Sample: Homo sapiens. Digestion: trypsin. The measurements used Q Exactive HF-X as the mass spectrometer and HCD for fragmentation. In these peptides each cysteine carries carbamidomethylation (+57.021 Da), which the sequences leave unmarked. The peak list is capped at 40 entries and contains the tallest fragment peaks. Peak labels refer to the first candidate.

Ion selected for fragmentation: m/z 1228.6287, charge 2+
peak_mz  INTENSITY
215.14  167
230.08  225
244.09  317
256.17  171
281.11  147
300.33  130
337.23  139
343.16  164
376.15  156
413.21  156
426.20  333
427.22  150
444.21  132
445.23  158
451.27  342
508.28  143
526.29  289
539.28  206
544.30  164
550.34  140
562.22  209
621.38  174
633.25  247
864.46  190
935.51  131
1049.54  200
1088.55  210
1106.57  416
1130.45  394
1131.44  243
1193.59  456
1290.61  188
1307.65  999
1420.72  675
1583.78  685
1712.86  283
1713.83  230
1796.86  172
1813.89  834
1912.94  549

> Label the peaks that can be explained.
| m/z | ion |
|---|---|
| 337.23 | y3 |
| 451.27 | y4 |
| 550.34 | y5 |
| 621.38 | y6 |
| 864.46 | y8 |
| 935.51 | y9 |
| 1049.54 | y10 |
| 1106.57 | y11 |
| 1193.59 | y12 |
| 1307.65 | y13 |
| 1420.72 | y14 |
| 1583.78 | y15 |
| 1712.86 | y16 |
| 1813.89 | y17 |
| 1912.94 | y18 |
| 215.14 | b2 |
| 445.23 | b4 |
| 544.30 | b5 |
| 1088.55 | y11-H2O |
| 1290.61 | y13-NH3 |
| 1796.86 | y17-NH3 |
| 427.22 | b4-H2O |
| 526.29 | b5-H2O |
| 244.09 | internal NE |

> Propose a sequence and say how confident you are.
LTETVVTEYLNSGNANEAVNGVR[Label:13C(6)], 99%

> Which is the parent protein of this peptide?
Eukaryotic translation initiation factor 4 gamma 2 (EIF4G2, P78344), residues 547 to 569.

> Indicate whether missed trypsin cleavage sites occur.
No missed sites.

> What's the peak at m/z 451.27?
What appears at m/z 451.27 is y4, namely the last 4 residues (NGVR), charge 1+.